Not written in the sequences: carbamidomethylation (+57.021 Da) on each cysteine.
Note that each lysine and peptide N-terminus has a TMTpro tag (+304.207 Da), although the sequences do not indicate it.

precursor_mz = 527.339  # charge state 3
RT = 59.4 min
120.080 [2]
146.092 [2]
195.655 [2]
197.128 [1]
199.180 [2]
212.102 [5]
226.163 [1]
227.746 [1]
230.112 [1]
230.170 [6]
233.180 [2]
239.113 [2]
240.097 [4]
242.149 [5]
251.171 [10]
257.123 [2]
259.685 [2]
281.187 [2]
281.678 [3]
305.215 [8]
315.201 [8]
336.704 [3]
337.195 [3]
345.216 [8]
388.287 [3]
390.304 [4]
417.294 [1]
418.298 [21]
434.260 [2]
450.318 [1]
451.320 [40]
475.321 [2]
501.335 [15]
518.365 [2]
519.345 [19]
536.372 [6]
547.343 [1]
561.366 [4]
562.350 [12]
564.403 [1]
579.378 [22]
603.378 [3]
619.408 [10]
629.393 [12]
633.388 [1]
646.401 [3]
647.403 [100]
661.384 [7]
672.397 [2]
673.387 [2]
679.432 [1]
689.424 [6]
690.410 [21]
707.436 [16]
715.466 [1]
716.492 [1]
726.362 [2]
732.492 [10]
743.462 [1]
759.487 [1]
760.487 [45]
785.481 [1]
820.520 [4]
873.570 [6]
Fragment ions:
ion	m/z
y1 +K	451.320
y1++	226.163
y2 +Q	579.378
y3 +Q	707.436
y4 +I	820.520
b1 +L	418.298
b2 +T	519.345
b3 +Q	647.403
b4 +I	760.487
b5 +I	873.570
y2-H2O	561.366
y2-NH3	562.350
y2-NH3++	281.678
y3-H2O	689.424
y3-NH3	690.410
b2-H2O	501.335
b3-H2O	629.393
b4-NH3	743.462
a1	390.304
a3	619.408
a4	732.492
internal TQ-H2O	212.102
internal TQ	230.112
internal QI	242.149
internal QQ	257.123
intact tag	305.215
Possible sequences:
* LTQIIQQK	high, 99%
Theoretical neutral mass: 1578.9954 Da
Intensity explained: 78%
Source protein: Thyroid receptor-interacting protein 11 (TRIP11, Q15643)
Position in protein: 1057-1064
Protein's organism: Homo sapiens
Neutral mass: 1578.995 Da
Residues the ladder does not order: none

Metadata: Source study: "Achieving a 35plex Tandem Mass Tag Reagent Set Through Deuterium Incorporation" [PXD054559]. The sample derives from Homo sapiens. Conditions of this sample: material: cells. The peptides result from digestion with trypsin. These are HCD spectra.